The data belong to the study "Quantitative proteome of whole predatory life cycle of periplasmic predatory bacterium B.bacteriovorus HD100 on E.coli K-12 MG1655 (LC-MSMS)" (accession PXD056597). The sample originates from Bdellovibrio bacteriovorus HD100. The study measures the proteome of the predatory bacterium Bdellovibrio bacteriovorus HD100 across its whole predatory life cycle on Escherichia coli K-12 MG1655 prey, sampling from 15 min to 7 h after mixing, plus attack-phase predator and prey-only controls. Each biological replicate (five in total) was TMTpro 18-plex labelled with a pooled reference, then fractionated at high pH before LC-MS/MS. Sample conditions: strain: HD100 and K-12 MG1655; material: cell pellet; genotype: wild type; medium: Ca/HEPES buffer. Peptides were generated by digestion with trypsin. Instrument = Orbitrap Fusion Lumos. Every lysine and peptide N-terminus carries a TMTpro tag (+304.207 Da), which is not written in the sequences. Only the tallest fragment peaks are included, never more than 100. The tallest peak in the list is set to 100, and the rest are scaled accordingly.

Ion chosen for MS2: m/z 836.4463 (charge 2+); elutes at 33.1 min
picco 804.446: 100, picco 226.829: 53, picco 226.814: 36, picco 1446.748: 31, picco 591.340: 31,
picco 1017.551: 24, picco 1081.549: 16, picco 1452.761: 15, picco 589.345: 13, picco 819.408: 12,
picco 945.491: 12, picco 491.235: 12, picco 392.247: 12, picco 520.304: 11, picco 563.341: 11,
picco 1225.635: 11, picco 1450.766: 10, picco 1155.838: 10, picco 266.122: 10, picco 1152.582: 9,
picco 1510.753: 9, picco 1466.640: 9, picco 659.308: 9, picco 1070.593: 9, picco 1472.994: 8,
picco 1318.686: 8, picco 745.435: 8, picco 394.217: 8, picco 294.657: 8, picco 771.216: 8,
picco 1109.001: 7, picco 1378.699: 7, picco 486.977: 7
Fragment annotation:
y(6)+ 1081.549
y(7)+ +A 1152.582
b(1)+ +S 392.247
b(2)+ +Q 520.304
b(3)+ +A 591.340
b(6)+ +PQE 945.491
y(6)-CH4SO+ 1017.551
a(3)+ 563.341
parent-CH4SO++ 804.446
Suggested sequence: SQAPQEEM[Oxidation]K (prob. 99%)
Elemental formula: C58[13C]14H120N14[15N]4O24S; Explained intensity: 41%; Cleavages seen: 4 of 8; Protein match: Lipoprotein (Bd0803, Q6MPP5); Protein positions: 133-141; Protein's organism: Bdellovibrio bacteriovorus; Measured neutral mass: 1670.878 Da; Stretches of unproven order: P4-E6, E7-K9